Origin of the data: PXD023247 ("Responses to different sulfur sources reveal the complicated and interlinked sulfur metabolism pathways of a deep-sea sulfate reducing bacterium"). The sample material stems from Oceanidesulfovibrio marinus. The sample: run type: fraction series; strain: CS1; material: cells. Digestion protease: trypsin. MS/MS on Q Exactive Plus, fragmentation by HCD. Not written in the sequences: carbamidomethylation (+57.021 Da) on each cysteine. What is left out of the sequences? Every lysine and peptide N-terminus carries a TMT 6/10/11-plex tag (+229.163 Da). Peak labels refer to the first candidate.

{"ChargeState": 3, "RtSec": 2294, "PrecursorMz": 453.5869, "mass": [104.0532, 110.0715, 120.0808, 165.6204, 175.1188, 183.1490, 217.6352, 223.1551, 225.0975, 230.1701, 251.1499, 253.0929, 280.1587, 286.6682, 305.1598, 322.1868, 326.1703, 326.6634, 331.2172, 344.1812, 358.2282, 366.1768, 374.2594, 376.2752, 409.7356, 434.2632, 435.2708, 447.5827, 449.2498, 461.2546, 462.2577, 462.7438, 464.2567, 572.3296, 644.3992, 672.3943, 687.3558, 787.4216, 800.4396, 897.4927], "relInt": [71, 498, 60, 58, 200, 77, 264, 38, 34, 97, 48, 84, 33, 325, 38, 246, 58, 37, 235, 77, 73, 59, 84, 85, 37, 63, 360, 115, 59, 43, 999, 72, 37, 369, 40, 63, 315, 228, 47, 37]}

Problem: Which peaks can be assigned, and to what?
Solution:
* 175.1188 = y1 +R
* 322.1868 = y2 +F
* 435.2708 = y3 +L
* 572.3296 = y4 +H
* 286.6682 = y4++
* 687.3558 = y5 +D
* 344.1812 = y5++
* 800.4396 = y6 +I
* 897.4927 = y7 +P
* 449.2498 = y7++
* 331.2172 = b1 +T
* 462.2577 = b2 +M
* 672.3943 = b4 +PI
* 787.4216 = b5 +D
* 462.7438 = b6++ +H
* 305.1598 = y2-NH3
* 434.2632 = a2
* 644.3992 = a4
* 447.5827 = p-H2O+++
* 223.1551 = int. HL-CO
* 225.0975 = int. DH-CO
* 251.1499 = int. HL
* 253.0929 = int. DH
* 326.1703 = int. PID
* 366.1768 = int. IDH
* 104.0532 = imm(M)
* 110.0715 = imm(H)
* 120.0808 = imm(F)
* 230.1701 = intact tag

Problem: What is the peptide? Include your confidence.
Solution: TMPIDHLFR [very high]

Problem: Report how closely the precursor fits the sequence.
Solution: Calculated m/z 453.5866 implies an error of +0.7 ppm.

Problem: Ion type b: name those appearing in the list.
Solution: b1, b2, b4, b5 and b6.